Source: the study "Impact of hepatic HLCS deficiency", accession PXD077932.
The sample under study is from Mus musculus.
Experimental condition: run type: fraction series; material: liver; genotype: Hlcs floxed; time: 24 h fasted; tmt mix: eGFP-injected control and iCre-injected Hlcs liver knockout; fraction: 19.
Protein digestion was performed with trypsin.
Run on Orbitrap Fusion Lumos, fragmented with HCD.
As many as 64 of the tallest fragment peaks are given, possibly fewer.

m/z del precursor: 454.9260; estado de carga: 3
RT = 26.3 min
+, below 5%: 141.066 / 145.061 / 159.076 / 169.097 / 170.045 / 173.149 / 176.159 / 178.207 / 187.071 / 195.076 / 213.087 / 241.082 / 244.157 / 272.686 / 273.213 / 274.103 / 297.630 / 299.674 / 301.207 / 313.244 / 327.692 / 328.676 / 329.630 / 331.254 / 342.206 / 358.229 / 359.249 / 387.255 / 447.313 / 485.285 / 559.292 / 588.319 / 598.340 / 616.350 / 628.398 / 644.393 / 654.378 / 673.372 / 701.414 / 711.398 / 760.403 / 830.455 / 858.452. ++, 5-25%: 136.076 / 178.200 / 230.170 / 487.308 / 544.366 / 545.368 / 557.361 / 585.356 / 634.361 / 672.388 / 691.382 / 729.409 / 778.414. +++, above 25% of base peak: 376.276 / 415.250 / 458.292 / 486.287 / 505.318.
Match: (tmt)-AGGAVSGEEK(tmt)
Estimated probability: 99%
Modifications: a TMT 6/10/11-plex tag on the N-terminus and a TMT 6/10/11-plex tag on K10 | Molecular formula: C52[13C]8H101N13[15N]2O20 | Precursor error: +0.4 ppm | Matched intensity: 86% | Backbone bonds with an ion: 9 of 9 | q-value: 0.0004 | Protein's organism: Mus musculus | Measured neutral mass: 1361.756 Da | Order taken from the database: none
Matched peaks: int SG = 145.061, int GE-28 = 159.076, int GE = 187.071, whole tag = 230.170, y2-18^2 = 244.157, a1 = 273.213, int SGE = 274.103, b1 = 301.207, b2 = 358.229, y1-17 = 359.249, y1 = 376.276, a3 = 387.255, b3 = 415.250, a4 = 458.292, b4 = 486.287, y2-18 = 487.308, y2 = 505.318, a5 = 557.361, b5 = 585.356, y3-18 = 616.350, y3 = 634.361, a6 = 644.393, b6-18 = 654.378, b6 = 672.388, y4-18 = 673.372, y4 = 691.382, a7 = 701.414, b7-18 = 711.398, b7 = 729.409, y5-18 = 760.403, y5 = 778.414, a8 = 830.455, b8 = 858.452